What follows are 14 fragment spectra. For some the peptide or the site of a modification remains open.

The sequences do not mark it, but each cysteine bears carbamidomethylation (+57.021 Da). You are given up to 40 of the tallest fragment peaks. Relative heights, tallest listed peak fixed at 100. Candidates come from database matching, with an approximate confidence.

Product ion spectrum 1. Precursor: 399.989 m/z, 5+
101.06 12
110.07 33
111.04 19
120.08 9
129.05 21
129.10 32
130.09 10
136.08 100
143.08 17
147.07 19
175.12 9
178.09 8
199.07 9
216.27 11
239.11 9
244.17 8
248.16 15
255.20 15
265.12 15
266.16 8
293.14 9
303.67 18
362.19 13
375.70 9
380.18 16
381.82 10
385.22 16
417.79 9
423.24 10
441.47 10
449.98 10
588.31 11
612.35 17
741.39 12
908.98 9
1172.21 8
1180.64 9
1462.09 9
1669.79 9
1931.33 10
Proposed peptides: unassigned

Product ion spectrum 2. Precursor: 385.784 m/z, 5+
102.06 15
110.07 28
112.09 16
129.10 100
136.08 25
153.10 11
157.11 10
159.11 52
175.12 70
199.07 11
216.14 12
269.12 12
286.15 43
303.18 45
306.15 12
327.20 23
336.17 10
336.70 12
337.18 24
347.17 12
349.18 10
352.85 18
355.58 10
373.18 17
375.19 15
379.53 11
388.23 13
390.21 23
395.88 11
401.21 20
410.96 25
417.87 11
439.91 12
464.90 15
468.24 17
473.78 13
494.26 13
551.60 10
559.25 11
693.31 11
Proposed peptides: no reliable match

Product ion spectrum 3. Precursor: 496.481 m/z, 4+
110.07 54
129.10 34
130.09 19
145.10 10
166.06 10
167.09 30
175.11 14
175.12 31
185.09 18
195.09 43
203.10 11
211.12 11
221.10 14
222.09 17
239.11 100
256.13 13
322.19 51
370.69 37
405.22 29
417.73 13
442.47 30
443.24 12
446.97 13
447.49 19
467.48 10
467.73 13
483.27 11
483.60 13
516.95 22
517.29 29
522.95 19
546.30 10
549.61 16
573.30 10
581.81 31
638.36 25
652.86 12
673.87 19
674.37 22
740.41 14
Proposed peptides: no reliable match

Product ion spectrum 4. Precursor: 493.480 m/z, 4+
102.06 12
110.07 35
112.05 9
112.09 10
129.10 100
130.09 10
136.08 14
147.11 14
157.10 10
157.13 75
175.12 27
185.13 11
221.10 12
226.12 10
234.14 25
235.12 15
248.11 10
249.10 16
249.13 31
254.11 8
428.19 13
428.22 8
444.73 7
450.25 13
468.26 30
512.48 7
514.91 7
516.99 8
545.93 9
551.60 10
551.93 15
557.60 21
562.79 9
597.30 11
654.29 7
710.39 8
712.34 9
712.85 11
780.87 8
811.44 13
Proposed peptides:
#1 ALQHTES(+79.97)PSETNKPHSK (confidence 0.95)
Formula: C79H128N25O32P
Intensity explained: 62%
Residues whose order the peaks leave open: A1-L2, Q3-H4, T5-S7, P8-E10, N12-K13, P14-H15
Fragment assignments:
102.06 12 Imm-E
110.07 35 Imm-H
112.05 9 ?
112.09 10 ?
129.10 100 y1-H2O
130.09 10 y1-NH3
136.08 14 ?
147.11 14 y1
157.10 10 ?
157.13 75 a2
175.12 27 ?
185.13 11 b2
221.10 12 ?
226.12 10 y4-NH3^2
234.14 25 y2
235.12 15 PH internal
248.11 10 ?
249.10 16 ?
249.13 31 ?
254.11 8 ?
428.19 13 ?
428.22 8 ?
444.73 7 ?
450.25 13 b4
468.26 30 y4
512.48 7 ?
514.91 7 ?
516.99 8 ?
545.93 9 ?
551.60 10 ?
551.93 15 ?
557.60 21 ?
562.79 9 y10^2
597.30 11 y11-H3PO4^2
654.29 7 ?
710.39 8 y6
712.34 9 y13-H3PO4^2
712.85 11 y13-H3PO4^2 M+1
780.87 8 y14-H3PO4^2
811.44 13 y7

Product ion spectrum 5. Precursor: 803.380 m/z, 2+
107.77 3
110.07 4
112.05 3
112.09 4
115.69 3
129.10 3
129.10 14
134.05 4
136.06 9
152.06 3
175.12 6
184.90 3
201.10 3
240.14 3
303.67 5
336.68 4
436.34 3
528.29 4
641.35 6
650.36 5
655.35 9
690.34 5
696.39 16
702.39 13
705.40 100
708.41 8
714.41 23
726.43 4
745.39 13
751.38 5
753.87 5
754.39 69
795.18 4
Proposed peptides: unassigned

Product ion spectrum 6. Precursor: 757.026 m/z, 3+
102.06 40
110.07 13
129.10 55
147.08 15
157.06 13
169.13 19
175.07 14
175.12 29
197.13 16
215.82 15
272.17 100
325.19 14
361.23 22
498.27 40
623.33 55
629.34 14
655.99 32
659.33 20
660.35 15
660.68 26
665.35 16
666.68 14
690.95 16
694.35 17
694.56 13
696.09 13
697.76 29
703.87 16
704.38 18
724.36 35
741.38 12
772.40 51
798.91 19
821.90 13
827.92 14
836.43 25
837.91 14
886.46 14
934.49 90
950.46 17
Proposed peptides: unknown

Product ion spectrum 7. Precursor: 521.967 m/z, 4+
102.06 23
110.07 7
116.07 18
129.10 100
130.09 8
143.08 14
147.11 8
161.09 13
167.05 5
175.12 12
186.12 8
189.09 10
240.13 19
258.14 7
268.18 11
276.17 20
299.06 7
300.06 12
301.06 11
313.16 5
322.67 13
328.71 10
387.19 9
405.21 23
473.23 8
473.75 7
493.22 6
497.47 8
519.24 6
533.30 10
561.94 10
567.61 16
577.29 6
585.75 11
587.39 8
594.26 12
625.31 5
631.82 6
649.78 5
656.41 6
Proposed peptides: unidentified

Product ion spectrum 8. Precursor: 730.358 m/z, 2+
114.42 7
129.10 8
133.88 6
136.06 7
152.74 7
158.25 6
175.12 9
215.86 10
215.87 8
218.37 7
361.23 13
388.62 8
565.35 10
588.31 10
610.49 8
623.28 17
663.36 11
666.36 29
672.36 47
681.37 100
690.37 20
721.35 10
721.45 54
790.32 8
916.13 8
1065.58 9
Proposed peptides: unknown

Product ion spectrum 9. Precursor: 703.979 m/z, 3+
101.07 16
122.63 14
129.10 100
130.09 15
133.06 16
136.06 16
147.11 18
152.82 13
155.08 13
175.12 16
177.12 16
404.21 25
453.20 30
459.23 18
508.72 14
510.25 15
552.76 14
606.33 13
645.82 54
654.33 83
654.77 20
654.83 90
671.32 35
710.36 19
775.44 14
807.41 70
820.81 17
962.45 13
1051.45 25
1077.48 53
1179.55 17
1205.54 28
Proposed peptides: none found

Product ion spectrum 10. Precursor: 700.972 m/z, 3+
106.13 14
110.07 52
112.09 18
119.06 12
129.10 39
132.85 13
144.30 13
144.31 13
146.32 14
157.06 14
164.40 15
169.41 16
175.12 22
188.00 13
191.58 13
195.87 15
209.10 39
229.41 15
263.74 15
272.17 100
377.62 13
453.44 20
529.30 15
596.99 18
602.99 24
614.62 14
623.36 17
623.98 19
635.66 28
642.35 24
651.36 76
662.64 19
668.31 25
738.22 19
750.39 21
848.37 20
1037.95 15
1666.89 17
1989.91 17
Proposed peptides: no confident match

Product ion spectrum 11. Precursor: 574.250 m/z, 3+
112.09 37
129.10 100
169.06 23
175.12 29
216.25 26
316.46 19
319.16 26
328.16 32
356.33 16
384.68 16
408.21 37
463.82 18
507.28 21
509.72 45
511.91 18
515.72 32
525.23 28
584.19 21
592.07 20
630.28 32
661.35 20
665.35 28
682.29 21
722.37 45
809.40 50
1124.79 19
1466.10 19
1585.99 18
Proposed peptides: unidentified

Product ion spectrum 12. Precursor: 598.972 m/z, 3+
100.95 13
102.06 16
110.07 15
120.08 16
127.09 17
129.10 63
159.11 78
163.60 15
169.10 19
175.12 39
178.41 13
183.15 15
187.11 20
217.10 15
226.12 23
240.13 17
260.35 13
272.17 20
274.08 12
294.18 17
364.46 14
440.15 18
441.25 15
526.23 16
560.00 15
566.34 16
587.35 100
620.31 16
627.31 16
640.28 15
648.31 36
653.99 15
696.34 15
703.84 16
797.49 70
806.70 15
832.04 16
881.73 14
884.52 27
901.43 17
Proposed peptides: none found

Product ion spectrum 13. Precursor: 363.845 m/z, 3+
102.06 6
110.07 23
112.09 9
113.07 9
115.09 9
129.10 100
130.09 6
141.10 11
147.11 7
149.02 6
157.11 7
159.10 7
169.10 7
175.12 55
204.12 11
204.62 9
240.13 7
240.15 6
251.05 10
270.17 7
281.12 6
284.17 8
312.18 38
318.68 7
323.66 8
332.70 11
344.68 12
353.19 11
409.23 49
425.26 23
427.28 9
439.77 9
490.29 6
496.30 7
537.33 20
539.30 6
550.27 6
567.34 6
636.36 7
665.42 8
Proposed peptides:
#1 KASS(+79.97)PNLHR (confidence 0.90)
#2 KAS(+79.97)SPNLHR (confidence 0.10)
Formula: C42H73N16O16P
Intensity explained: 33%
Residues whose order the peaks leave open: K1-S4
Fragment assignments (first sequence):
102.06 6 ?
110.07 23 Imm-H
112.09 9 Imm-R-NH3
113.07 9 ?
115.09 9 ?
129.10 100 ?
130.09 6 ?
141.10 11 ?
147.11 7 ?
149.02 6 ?
157.11 7 y1-H2O
159.10 7 ?
169.10 7 ?
175.12 55 y1
204.12 11 ?
204.62 9 ?
240.13 7 ?
240.15 6 ?
251.05 10 ?
270.17 7 ?
281.12 6 ?
284.17 8 ?
312.18 38 y2
318.68 7 y5^2
323.66 8 ?
332.70 11 ?
344.68 12 ?
353.19 11 y6-H3PO4^2
409.23 49 ?
425.26 23 y3
427.28 9 ?
439.77 9 ?
490.29 6 ?
496.30 7 ?
537.33 20 ?
539.30 6 y4
550.27 6 ?
567.34 6 ?
636.36 7 y5
665.42 8 ?

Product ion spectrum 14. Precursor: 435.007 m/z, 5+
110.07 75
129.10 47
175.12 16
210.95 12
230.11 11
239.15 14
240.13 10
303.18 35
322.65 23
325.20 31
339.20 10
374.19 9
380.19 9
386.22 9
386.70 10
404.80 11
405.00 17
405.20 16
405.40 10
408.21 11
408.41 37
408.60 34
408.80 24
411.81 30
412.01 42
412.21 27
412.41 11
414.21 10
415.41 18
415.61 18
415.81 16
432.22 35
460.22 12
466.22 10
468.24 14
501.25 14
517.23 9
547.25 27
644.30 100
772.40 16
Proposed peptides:
#1 KRSVS(+79.97)HGSNHTQKPDEQR (confidence 0.50)
#2 KRS(+79.97)VSHGSNHTQKPDEQR (confidence 0.40)
#3 KRSVSHGS(+79.97)NHTQKPDEQR (confidence 0.05)
Fragment assignments (first sequence):
110.07 75 Imm-H
129.10 47 ?
175.12 16 y1
210.95 12 ?
230.11 11 TQ internal
239.15 14 ?
240.13 10 ?
303.18 35 y2
322.65 23 y5^2
325.20 31 ?
339.20 10 b6-H3PO4^2
374.19 9 ?
380.19 9 y9^3
386.22 9 ?
386.70 10 y6^2
404.80 11 ?
405.00 17 ?
405.20 16 ?
405.40 10 ?
408.21 11 ?
408.41 37 ?
408.60 34 ?
408.80 24 ?
411.81 30 ?
412.01 42 ?
412.21 27 ?
412.41 11 ?
414.21 10 y3-H2O
415.41 18 p-H3PO4^5
415.61 18 p-H3PO4^5 M+1
415.81 16 p-H3PO4^5 M+2
432.22 35 y3
460.22 12 ?
466.22 10 y12^3
468.24 14 b9-H3PO4^2
501.25 14 y8^2
517.23 9 b9^2
547.25 27 y4
644.30 100 y5
772.40 16 y6

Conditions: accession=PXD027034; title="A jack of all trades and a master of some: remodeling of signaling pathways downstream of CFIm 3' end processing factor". The specimen is from Homo sapiens. The mass spectrometer used for acquisition was Q Exactive HF.